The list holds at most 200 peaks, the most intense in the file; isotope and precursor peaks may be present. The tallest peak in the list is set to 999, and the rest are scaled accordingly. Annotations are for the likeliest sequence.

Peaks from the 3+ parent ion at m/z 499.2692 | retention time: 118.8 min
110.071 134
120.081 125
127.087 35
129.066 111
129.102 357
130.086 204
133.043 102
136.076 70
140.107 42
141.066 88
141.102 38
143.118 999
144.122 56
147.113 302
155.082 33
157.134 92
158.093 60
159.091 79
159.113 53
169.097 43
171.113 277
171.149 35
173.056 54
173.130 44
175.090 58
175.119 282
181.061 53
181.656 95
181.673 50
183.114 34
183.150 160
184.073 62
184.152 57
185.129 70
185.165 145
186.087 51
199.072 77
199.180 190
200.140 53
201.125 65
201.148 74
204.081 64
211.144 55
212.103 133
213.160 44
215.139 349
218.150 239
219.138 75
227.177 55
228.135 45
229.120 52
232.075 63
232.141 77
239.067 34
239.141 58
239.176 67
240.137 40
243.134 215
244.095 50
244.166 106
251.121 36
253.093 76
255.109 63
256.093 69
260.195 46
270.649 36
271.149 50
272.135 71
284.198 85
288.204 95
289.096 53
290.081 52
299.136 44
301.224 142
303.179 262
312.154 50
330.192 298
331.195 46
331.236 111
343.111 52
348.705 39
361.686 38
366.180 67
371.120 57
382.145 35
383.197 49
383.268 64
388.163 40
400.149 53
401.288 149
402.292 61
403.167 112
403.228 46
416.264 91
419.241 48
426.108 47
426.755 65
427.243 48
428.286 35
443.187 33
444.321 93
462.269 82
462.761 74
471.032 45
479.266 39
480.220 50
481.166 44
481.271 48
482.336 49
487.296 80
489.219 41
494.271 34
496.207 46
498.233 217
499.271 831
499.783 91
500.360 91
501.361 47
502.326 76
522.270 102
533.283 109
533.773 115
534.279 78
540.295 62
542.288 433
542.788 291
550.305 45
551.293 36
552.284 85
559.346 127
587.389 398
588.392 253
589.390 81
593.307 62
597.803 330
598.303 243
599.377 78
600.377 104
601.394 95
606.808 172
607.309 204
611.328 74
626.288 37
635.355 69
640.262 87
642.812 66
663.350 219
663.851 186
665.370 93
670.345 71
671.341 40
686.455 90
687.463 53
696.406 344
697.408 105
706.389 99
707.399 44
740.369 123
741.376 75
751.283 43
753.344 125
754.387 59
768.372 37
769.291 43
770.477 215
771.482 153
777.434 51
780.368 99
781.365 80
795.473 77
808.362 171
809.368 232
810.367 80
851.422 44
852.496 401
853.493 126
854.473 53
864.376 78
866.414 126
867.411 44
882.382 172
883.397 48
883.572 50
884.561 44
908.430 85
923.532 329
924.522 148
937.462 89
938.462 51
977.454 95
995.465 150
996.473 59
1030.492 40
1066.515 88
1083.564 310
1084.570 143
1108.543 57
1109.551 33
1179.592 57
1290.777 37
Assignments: 147.113 y1, 218.150 y2, 331.236 y3, 444.321 y4, 559.346 y5, 696.406 y6, 348.705 y6(2+), 795.473 y7, 852.496 y8, 426.755 y8(2+), 923.532 y9, 462.269 y9(2+), 1083.564 y10, 542.288 y10(2+), 606.808 y11(2+), 663.350 y12(2+), 171.113 b2, 284.198 b3, 937.462 b9, 129.102 y1-H2O, 130.086 y1-NH3, 200.140 y2-H2O, 201.125 y2-NH3, 533.283 y10-H2O(2+), 533.773 y10-NH3(2+), 597.803 y11-H2O(2+), 143.118 a2, 499.271 parent(3+), 228.135 internal-AGV, 289.096 internal-C[Carbamidomethyl]AG, 366.180 internal-HDI, 388.163 internal-C[Carbamidomethyl]AGV, 403.167 internal-LEC[Carbamidomethyl], 479.266 internal-HDIL, 110.071 imm. H, 133.043 imm. C(cam), 144.122 a2 isotope, 534.279 y10-NH3(2+) isotope, 542.788 y10(2+) isotope, 598.303 y11-H2O(2+) isotope, 607.309 y11(2+) isotope, 663.851 y12(2+) isotope, 697.408 y6 isotope, 853.493 y8 isotope, 938.462 b9 isotope, 1084.570 y10 isotope
Top candidate: AVLEC[Carbamidomethyl]AGVHDILAK - firm
Molecular formula: C65H110N18O20S
Monoisotopic mass: 1494.7864 Da
Precursor error: -0.5 ppm
Bond coverage: 12 of 13
Precursor neutral mass: 1494.786 Da

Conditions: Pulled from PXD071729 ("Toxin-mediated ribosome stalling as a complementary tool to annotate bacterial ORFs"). This one is from Mycobacterium tuberculosis H37Rv. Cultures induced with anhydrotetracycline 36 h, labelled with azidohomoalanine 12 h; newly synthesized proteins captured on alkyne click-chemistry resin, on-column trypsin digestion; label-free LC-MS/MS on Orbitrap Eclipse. Proteins were digested with trypsin. The spectra were recorded on Orbitrap Eclipse.